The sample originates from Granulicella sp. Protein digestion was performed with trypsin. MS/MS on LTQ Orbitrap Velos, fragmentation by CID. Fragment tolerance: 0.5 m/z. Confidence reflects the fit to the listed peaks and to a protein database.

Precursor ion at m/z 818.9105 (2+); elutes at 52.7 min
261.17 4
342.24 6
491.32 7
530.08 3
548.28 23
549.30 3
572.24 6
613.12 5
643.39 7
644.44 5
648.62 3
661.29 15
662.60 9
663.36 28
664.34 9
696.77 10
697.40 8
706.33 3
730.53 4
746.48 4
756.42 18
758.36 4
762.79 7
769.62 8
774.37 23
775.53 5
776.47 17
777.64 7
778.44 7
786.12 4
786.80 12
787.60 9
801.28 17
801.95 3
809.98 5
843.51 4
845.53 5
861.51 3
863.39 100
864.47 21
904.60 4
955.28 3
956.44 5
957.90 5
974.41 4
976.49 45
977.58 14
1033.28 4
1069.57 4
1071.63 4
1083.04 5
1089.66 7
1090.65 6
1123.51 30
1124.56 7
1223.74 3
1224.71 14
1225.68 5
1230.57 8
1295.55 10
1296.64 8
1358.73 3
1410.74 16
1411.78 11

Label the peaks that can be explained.
261.17 → y2
491.32 → y4
548.28 → y5
663.36 → y6
776.47 → y7
863.39 → y8
976.49 → y9
1123.51 → y10
1224.71 → y11
1295.55 → y12
1410.74 → y13
342.24 → b3
661.29 → b6
774.37 → b7
861.51 → b8
974.41 → b9
1089.66 → b10
758.36 → y7-H2O
845.53 → y8-H2O
696.77 → y13-H2O²⁺
643.39 → b6-H2O
756.42 → b7-H2O
843.51 → b8-H2O
956.44 → b9-H2O
1071.63 → b10-H2O
1358.73 → b13-H2O
746.48 → a7
809.98 → precursor-H2O²⁺
549.30 → y5 isotope
664.34 → y6 isotope
775.53 → b7 isotope
777.64 → y7 isotope
864.47 → y8 isotope
977.58 → y9 isotope
1090.65 → b10 isotope
1124.56 → y10 isotope
1225.68 → y11 isotope
1296.64 → y12 isotope
1411.78 → y13 isotope

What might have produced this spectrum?
LIDATM(+15.99)ISIDGTENK
ID confidence: 99%
Other candidates: nothing close

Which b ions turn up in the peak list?
b3, b6, b7, b8, b9 and b10.